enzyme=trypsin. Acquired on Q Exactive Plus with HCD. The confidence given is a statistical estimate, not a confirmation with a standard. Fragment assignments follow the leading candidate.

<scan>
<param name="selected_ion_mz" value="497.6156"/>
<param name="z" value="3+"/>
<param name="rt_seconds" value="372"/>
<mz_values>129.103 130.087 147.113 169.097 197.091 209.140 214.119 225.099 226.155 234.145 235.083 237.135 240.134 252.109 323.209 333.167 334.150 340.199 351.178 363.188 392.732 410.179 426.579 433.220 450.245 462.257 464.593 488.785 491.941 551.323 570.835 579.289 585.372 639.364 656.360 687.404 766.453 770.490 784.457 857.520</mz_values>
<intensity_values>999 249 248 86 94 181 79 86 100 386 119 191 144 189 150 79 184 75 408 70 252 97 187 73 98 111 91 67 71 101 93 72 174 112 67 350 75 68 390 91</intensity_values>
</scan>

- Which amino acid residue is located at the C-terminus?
  K, lysine.

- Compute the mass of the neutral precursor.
  Neutral mass = 3 × (m/z − 1.00728) = 1489.825 Da.

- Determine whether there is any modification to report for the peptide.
  Negative.

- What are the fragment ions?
  * 147.113 = y1
* 234.145 = y2
* 363.188 = y3
* 462.257 = y4
* 687.404 = y6
* 784.457 = y7
* 392.732 = y7^2
* 570.835 = y10^2
* 639.364 = y11^2
* 426.579 = y11^3
* 464.593 = y12^3
* 214.119 = b2
* 351.178 = b3
* 450.245 = b4
* 579.289 = b5
* 129.103 = y1-H2O
* 130.087 = y1-NH3
* 766.453 = y7-H2O
* 197.091 = b2-NH3
* 333.167 = b3-H2O
* 334.150 = b3-NH3
* 433.220 = b4-NH3
* 491.941 = prec-NH3^3
* 209.140 = HV-CO internal
* 226.155 = KP internal
* 237.135 = HV internal
* 252.109 = NH internal
* 323.209 = KPP internal
* 551.323 = PPKVE internal

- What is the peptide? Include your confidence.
  VNHVEKPPKVESK
Posterior probability: 0.99